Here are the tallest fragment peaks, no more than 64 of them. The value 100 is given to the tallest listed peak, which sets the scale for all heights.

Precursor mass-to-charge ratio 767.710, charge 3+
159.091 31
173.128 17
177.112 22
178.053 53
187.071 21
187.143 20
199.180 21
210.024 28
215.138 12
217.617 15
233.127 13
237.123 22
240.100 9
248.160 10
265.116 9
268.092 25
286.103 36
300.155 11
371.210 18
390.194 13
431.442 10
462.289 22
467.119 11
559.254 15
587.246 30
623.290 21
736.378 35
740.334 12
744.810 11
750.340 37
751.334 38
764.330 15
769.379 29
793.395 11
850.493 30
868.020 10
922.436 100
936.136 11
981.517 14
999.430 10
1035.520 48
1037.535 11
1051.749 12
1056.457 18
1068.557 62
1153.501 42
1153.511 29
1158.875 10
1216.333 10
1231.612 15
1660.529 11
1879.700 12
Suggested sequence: HGLEWIGEILPGSGSTNYNEK [probable, 90%]
Theoretical neutral mass: 2300.1073 Da | Backbone bonds with an ion: 9 of 20 | Measured neutral mass: 2300.108 Da | Termini: one end was not made by the enzyme | Order taken from the database: H1-W5, S13-Y18, N19-K21
Peak labels: y3 at 390.194 | y9 at 999.430 | y10 at 1056.457 | y11 at 1153.511 | b5 at 623.290 | b6 at 736.378 | b7 at 793.395 | b8 at 922.436 | b9 at 1035.520 | y6-H2O at 750.340 | y6-NH3 at 751.334 | int(GLE) at 300.155 | imm W at 159.091

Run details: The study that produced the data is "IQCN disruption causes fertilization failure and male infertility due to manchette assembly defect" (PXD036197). The origin of the sample is Mus musculus. The study examines how loss of the IQ-motif protein IQCN causes sperm head defects and fertilization failure. Calmodulin was immunoprecipitated from testes of wild-type and Iqcn knockout mice (two per group) and co-precipitated proteins were quantified label-free by LC-MS to find calmodulin-binding proteins altered by IQCN loss. Cleaved with trypsin. Instrument | Q Exactive HF. Where isotope peaks gave a fragment's charge, it was converted to its singly charged m/z.